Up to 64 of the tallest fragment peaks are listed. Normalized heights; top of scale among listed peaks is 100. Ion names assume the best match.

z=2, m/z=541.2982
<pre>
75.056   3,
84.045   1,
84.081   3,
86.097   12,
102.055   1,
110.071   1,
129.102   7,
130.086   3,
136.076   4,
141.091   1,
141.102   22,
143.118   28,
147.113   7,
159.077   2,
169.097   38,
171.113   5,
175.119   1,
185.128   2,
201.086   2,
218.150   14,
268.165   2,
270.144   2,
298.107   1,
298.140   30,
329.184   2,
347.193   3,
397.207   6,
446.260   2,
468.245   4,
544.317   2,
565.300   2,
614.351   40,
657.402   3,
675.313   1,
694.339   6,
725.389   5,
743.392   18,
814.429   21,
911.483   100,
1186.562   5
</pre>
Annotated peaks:
147.113	y1+ +K
218.150	y2+ +A
347.193	y3+ +E
446.260	y4+ +V
614.351	y6+ +PA
743.392	y7+ +E
814.429	y8+ +A
911.483	y9+ +P
171.113	b2+ +GI
268.165	b3+ +P
468.245	b5+ +AE
565.300	b6+ +P
129.102	y1-H2O+
130.086	y1-NH3+
329.184	y3-H2O+
725.389	y7-H2O+
143.118	a2+
141.102	PA-CO internal
169.097	PA internal
201.086	AE internal
298.140	PAE internal
397.207	EPAV internal
84.045	immonium E-H2O
84.081	immonium K-NH3
86.097	immonium L/I
102.055	immonium E
Candidates:
1. GIPAEPAVEAK (almost certain, 99%)
Mods: none; Chemical formula: C48H80N12O16; Monoisotopic mass: 1080.5815 Da; Precursor error: +0.3 ppm; Precursor neutral mass: 1080.582 Da; Stretches of unproven order: G1-I2

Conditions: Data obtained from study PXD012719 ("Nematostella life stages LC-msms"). Material from Nematostella vectensis was analysed. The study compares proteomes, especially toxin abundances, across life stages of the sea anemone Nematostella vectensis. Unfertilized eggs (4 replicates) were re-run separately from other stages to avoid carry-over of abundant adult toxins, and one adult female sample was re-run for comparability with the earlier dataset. Cleavage enzyme: trypsin. MS instrument: Q Exactive. Fragment peaks have been charge-reduced to 1+ wherever their charge could be determined.